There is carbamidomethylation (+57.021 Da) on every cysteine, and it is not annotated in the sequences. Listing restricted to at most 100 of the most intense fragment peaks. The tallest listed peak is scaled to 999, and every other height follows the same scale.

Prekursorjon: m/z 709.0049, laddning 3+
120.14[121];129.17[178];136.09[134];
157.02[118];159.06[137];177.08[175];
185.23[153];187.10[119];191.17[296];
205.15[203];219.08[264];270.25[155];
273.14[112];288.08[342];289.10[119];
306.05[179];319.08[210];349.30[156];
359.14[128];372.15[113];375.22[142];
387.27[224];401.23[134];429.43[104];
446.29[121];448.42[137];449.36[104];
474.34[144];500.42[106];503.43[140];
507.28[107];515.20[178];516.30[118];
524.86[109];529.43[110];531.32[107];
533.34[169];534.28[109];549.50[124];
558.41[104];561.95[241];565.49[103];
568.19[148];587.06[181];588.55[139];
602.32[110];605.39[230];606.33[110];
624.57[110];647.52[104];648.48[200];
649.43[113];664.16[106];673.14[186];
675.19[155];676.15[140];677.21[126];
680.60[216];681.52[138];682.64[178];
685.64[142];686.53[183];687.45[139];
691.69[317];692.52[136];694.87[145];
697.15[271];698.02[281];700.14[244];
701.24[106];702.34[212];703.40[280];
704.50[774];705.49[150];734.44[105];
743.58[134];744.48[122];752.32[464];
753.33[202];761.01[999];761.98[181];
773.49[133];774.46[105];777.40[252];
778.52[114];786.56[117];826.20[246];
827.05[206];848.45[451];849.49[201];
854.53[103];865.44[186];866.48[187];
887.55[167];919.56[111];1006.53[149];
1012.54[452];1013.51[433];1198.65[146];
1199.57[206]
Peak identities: y4 474.34, y11²⁺ 704.50, y12²⁺ +N 761.01, b4-H2O 515.20, imm F 120.14, imm W 159.06
Sequence: WDACANMKVWLFETTPR
Reliability: about even, 50%
Close rivals: n/a

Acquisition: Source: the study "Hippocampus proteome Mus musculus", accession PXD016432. The sample analysed here came from Mus musculus. The digestion used trypsin. The peptide ions were fragmented by HCD; the mass spectrometer was Orbitrap Fusion ETD. The fragment scans are low resolution (about ±0.5 m/z).